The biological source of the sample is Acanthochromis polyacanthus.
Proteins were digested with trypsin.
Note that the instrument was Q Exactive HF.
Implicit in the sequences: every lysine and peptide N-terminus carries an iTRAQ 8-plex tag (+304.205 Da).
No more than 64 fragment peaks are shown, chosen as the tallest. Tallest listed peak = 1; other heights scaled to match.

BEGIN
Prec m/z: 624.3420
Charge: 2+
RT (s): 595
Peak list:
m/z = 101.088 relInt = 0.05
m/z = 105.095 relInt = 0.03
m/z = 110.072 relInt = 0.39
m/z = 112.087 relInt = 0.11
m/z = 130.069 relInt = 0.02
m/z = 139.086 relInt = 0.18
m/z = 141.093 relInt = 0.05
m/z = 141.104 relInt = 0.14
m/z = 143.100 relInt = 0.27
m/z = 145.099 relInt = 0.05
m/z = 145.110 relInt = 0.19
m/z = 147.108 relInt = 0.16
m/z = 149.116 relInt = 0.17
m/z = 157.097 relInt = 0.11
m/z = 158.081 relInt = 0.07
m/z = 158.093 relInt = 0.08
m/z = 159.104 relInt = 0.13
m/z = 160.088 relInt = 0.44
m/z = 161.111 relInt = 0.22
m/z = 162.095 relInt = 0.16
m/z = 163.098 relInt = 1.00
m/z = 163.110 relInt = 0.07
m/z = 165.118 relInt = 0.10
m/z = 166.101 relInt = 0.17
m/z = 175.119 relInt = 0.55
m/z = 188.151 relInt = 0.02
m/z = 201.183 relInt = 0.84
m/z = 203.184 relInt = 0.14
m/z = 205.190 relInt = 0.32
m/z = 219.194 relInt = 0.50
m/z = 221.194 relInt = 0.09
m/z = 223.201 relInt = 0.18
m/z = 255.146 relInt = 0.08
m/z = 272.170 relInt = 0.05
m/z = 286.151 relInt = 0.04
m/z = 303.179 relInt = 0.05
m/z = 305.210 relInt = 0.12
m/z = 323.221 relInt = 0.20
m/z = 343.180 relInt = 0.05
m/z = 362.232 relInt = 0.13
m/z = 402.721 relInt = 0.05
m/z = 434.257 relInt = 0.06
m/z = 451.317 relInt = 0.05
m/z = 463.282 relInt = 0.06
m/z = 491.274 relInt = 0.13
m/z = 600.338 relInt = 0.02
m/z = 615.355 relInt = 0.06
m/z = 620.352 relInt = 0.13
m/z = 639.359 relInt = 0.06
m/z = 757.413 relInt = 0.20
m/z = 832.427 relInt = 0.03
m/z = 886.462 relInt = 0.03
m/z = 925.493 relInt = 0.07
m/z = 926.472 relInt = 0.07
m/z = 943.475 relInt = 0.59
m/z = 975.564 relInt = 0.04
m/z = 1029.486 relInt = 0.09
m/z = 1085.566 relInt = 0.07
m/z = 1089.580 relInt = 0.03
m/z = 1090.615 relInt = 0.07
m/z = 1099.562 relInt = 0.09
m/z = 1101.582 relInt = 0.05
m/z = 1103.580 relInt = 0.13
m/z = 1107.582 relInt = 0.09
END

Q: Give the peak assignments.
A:
y_1+: 175.12
imm. H: 110.07
y_7+: 757.41
b_2+: 491.27
y_6+: 620.35
b_1+: 362.23
tag ion: 305.21
imm. R-NH3: 112.09
y_1-NH3+: 158.09
a_2+: 463.28
y_3+: 303.18
b_4++: 343.18
y_3-NH3+: 286.15
b_5+: 832.43
y_8+: 886.46
a_3+: 600.34

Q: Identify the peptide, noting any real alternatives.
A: GEHGFIGAR
ID confidence: confident

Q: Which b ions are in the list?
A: b1, b2, b4 and b5.

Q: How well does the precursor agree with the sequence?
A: Calculation gives m/z 624.3435, hence an error of -2.5 ppm.

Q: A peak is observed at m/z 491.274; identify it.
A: The ion observed at m/z 491.274 is b_2+. It represents the first 2 residues (GE), charge 1+.

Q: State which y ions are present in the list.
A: y1, y3, y6, y7 and y8.